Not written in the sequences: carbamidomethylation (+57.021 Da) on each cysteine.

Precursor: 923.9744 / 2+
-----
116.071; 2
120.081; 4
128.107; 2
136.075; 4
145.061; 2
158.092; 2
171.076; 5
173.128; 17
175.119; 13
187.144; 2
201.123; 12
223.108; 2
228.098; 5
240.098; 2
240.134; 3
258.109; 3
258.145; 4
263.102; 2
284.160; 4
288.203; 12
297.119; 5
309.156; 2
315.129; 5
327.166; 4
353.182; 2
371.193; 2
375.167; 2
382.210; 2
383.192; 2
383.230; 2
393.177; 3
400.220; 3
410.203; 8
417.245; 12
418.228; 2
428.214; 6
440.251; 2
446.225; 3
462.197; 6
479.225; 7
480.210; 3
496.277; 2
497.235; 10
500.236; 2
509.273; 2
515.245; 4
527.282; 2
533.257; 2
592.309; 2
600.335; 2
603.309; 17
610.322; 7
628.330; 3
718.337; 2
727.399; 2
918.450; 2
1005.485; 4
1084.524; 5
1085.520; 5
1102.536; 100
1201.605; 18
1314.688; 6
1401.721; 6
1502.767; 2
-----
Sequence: SIGSTSLVPSSLDADELR, 99%
Molecular formula: C77H131N21O31
Bonds covered: 14 of 17
Protein match: DUF3084 domain-containing protein (Synpcc7942_0128, Q31S09)
Position in protein: 333-350
Stretches of unproven order: S1-I2, S11-L12, A14-D15
Identified fragments: y10 = 1102.536; y11 = 1201.605; a2 = 173.128; y5 = 603.309; y1 = 175.119; y2 = 288.203; y3 = 417.245; b2 = 201.123; y13 = 1401.721; b5-H2O = 428.214; y12 = 1314.688; y10-NH3 = 1085.520; y10-H2O = 1084.524; VPS internal = 284.160; y9 = 1005.485; b6-H2O = 515.245; b3 = 258.145; b4-H2O = 327.166; b7-H2O = 628.330; b5 = 446.225; b3-H2O = 240.134; y3-NH3 = 400.220; y6 = 718.337; GS internal = 145.061; y1-NH3 = 158.092; y14 = 1502.767; VPSS internal = 371.193; PSSLD internal = 500.236; b6 = 533.257; y8 = 918.450; a5 = 418.228; b8-H2O = 727.399

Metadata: The sample was prepared from Synechococcus elongatus PCC 7942 = FACHB-805. Peptides were generated by digestion with trypsin. The data come from Q Exactive.